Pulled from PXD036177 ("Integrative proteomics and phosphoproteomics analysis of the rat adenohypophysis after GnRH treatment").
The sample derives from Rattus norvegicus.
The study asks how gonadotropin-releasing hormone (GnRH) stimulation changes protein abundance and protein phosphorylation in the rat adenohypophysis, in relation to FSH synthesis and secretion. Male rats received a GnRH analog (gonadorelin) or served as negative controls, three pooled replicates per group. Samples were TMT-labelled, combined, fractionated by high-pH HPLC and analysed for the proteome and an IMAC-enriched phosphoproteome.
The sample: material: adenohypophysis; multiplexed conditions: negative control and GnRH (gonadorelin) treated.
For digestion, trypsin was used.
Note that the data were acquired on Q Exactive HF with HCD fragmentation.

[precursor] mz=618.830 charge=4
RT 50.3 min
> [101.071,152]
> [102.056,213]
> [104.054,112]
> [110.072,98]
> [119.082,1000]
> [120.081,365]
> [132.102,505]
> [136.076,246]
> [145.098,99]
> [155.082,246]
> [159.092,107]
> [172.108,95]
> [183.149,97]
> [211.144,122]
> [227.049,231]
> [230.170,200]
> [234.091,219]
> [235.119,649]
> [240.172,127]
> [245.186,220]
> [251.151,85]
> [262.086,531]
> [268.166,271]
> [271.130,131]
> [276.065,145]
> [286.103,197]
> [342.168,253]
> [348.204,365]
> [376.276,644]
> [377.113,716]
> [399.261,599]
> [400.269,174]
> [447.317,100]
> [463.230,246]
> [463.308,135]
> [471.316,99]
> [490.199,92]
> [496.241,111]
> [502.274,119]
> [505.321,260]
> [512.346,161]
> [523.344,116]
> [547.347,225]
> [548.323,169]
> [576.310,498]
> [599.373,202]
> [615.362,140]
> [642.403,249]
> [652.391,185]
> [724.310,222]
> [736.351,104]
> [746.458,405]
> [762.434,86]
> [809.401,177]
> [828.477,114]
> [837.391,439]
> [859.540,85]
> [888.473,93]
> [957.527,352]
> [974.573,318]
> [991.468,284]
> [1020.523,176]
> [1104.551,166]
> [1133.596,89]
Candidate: [TMT6plex]-LQQYEEIIQSTEEFEK[TMT6plex]
Match confidence: confident
PTMs: a TMT 6/10/11-plex tag on the N-terminus and a TMT 6/10/11-plex tag on K16
Chemical formula: C105[13C]8H176N22[15N]2O37
Intensity explained: 19%
Bonds covered: 8 of 15
From protein: Centromere/kinetochore protein zw10 homolog (Zw10, Q4V8C2)
Position in protein: 357-372
Protein's organism: Rattus norvegicus
Precursor neutral mass: 2471.291 Da
Peak labels: 376.28 y1 | 505.32 y2 | 652.39 y3 | 471.32 b2 | 599.37 b3 | 762.43 b4 | 1020.52 b6 | 1133.60 b7 | 101.07 immonium Q | 102.06 immonium E | 120.08 immonium F | 136.08 immonium Y | 230.17 whole tag